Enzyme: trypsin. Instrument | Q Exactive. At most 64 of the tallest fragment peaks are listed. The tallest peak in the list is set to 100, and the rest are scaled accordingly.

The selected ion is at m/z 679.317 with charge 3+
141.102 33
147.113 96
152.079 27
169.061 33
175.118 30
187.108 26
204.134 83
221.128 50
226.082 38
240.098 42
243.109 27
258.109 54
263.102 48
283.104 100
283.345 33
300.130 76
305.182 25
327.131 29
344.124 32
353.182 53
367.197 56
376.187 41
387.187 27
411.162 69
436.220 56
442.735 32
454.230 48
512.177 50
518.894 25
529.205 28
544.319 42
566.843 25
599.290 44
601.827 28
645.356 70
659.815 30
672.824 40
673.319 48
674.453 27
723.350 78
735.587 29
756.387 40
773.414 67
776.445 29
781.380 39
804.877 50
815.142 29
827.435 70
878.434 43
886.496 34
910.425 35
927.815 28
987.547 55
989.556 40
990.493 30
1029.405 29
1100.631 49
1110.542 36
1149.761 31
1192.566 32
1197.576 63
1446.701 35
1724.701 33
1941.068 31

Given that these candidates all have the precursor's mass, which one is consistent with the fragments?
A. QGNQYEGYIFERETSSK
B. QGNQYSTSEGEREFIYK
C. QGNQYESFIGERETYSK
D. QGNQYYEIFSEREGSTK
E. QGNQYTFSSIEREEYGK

E; QGNQYTFSSIEREEYGK. The b and y ion matches total 4 for A, 4 for B, 4 for C, 4 for D and 12 for E.

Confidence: very strong, 99%
Peak assignments: b3-NH3 (283.104) | y1 (147.113) | y2 (204.134) | y12(2+) (723.350) | b3 (300.130) | b4-NH3 (411.162) | y10 (1197.576) | y3 (367.197) | y13(2+) (804.877) | precursor-H2O(3+) (673.319) | y10(2+) (599.290) | y11(2+) (672.824) | y6 (781.380) | y9 (1110.542) | y7 (910.425) | b2-NH3 (169.061) | y2-NH3 (187.108)